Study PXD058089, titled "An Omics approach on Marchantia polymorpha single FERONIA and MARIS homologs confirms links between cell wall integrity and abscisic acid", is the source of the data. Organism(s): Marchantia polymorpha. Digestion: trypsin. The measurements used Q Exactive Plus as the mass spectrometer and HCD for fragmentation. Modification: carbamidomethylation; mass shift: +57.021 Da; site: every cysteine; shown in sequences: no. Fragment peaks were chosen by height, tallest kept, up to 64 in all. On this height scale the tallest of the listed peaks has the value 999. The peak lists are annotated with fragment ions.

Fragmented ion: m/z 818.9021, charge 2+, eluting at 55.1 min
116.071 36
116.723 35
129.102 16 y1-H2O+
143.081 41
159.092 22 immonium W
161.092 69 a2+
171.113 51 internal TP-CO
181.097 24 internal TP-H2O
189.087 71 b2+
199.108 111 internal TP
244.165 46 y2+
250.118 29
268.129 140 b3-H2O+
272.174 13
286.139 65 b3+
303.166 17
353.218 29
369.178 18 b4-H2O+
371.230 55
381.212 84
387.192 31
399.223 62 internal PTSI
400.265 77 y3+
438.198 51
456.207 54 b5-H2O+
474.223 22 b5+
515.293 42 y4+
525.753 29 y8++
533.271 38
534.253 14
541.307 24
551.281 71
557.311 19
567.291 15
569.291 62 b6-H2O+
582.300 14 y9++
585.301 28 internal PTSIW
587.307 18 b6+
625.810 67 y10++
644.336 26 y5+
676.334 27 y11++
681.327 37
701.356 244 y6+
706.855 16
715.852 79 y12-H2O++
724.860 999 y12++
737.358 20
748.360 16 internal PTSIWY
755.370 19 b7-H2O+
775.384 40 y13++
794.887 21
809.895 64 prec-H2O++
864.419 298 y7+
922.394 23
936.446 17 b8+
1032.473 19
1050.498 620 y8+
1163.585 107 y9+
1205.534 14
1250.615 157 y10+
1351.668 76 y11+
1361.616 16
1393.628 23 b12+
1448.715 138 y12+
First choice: STPTSIWYGEDRPK
Confidence: 99%
Other candidates: n/a
PTMs: none
Chemical formula: C73H109N19O24
Monoisotopic mass: 1635.7893 Da
Mass error: +0.2 ppm
Explained intensity: 84%
Bond coverage: 12 of 13
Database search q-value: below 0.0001
Measured neutral mass: 1635.790 Da
Order taken from the database: P13-K14